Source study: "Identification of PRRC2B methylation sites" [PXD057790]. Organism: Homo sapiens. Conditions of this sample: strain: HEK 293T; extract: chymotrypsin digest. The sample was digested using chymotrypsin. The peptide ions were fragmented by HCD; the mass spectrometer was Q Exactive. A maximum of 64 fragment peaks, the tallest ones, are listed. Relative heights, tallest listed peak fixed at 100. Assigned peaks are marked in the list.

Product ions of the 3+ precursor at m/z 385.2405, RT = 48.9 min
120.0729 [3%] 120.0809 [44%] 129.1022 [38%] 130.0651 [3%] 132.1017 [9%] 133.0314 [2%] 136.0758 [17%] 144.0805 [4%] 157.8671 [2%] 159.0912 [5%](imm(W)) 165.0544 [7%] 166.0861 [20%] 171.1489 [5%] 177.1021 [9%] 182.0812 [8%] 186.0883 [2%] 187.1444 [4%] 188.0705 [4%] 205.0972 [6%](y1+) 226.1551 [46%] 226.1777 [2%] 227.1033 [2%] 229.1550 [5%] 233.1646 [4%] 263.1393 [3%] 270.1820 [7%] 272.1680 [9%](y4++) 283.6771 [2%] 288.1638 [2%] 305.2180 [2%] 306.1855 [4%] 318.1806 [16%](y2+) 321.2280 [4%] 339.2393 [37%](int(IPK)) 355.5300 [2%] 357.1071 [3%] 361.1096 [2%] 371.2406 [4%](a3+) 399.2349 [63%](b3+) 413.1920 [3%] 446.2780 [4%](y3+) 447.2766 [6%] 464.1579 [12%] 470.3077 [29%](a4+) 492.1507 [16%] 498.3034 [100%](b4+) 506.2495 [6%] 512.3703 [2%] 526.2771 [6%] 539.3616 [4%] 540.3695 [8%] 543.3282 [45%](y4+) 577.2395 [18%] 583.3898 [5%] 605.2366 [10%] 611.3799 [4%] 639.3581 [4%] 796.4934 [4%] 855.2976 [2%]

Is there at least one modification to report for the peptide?
No, none.

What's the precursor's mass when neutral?
1152.700 Da [(m/z − 1.00728) × 3].

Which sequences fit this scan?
{"RLEVIPKIW": 0.99}

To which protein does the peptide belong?
Small ribosomal subunit protein mS39 (PTCD3, Q96EY7), residues 505 to 513.